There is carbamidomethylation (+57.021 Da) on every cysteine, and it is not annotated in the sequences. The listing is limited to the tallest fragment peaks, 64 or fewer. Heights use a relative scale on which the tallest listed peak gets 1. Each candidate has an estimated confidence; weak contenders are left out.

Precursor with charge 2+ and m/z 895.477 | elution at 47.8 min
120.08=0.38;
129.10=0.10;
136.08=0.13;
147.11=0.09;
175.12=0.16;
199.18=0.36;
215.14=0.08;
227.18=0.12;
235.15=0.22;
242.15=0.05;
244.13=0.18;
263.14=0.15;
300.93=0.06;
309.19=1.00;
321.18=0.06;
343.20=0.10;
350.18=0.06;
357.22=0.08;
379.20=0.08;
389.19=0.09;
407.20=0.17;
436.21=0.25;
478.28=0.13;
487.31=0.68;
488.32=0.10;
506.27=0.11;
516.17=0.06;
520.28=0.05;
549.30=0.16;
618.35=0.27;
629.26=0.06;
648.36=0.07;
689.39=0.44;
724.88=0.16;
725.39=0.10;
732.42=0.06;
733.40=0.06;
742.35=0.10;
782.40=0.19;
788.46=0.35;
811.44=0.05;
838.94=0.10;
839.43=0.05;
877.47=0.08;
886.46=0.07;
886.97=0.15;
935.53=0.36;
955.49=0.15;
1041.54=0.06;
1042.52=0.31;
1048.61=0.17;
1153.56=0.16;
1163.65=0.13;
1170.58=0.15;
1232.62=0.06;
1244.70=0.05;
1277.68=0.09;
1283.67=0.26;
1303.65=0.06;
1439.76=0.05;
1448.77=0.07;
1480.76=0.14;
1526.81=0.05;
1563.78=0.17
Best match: IIDGNNDLFVAMPSKR
Certainty: near certain, 99%
Competing matches: none found
Elemental formula: C78H128N22O24S; Matched intensity: 44%; Organism: Brochothrix thermosphacta; Order not shown by the fragments: G4-N5, P13-K15
Fragment matches:
487.31,y4
689.39,y6
120.08,Imm-F
199.18,a2
935.53,y8
788.46,y7
618.35,y5
782.40,y14^2+
1563.78,y14
1048.61,y9
175.12,y1
724.88,y13^2+
886.97,parent-17^2+
1163.65,y10
227.18,b2
838.94,y15^2+
742.35,b7
1277.68,y11
1448.77,y13
1303.65,b12
Probable co-eluting peptide: VYSGVLQSGSYVLNSSK [z=2] - y1 147.11, b2 263.14, y3 321.18, b3 350.18, b4 407.20, b5 506.27, y10 1041.54

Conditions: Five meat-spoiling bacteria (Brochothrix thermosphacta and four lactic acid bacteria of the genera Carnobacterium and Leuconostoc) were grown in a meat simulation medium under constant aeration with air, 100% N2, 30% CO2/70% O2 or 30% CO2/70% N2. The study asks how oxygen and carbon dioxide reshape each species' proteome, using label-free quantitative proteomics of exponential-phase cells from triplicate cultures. Sample details: material: bacterial cells; medium: meat simulation medium; time: exponential growth phase. Digest: trypsin. Data were collected with HCD fragmentation on Q Exactive HF-X.